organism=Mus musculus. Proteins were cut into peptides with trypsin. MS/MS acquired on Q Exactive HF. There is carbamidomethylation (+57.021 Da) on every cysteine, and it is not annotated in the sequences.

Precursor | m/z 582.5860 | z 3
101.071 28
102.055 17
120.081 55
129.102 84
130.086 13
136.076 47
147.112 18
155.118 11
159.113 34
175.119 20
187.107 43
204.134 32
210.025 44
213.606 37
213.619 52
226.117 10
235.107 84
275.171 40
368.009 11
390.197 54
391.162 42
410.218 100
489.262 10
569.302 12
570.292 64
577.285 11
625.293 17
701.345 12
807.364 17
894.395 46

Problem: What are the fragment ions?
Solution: 147.112 -> y1 +K | 204.134 -> y2 +G | 275.171 -> y3 +A | 390.197 -> y4 +D | 489.262 -> y5 +V | 807.364 -> y8 +GM(ox)N | 894.395 -> y9 +S | 187.107 -> b2 +VS | 129.102 -> y1-H2O | 130.086 -> y1-NH3 | 159.113 -> a2 | 101.071 -> immonium Q | 120.081 -> immonium F

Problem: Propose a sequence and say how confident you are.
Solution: {"VSDFGQM(ox)ASGM(ox)NVDAGK": "99%"}

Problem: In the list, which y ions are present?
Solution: y1, y2, y3, y4, y5, y8 and y9.

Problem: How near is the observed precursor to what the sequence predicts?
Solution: theoretical_mz=582.5872; error=-2.0 ppm.

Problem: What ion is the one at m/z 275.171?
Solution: mz=275.171; ion=y3; description=the last 3 residues (AGK), charge 1+

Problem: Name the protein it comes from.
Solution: Microtubule-associated protein 2 (Map2, P20357), residues 1056 to 1072.